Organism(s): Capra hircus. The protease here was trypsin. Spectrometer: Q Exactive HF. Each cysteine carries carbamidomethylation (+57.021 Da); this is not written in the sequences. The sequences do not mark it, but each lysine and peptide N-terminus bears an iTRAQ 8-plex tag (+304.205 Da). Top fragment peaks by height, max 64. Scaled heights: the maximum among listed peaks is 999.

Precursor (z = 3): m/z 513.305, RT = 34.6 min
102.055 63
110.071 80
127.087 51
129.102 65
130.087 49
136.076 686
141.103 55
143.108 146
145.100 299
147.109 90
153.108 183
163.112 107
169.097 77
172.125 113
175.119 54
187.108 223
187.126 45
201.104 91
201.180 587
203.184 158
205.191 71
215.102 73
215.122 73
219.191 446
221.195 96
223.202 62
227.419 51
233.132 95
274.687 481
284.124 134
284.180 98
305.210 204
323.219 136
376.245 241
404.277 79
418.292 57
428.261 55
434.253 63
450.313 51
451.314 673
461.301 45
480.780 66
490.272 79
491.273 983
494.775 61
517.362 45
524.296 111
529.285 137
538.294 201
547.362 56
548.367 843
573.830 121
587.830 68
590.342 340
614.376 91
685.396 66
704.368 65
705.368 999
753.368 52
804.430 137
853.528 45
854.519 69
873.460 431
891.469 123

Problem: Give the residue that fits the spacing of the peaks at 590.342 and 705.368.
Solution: The step is 115.026; aspartate (D) has residue mass 115.027 and matches it.

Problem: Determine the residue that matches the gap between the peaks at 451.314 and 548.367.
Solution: The gap equals 97.053 and corresponds to proline (P), which has a residue mass of 97.053.

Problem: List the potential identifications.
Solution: GDLDVSVPK
Chance of being right: 0.99

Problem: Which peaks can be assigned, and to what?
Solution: y2(2+) (274.687); whole tag (305.210); y1 (451.314); y2 (548.367); b3 (590.342); b4 (705.368); b5 (804.430); b6-H2O (873.460); b6 (891.469)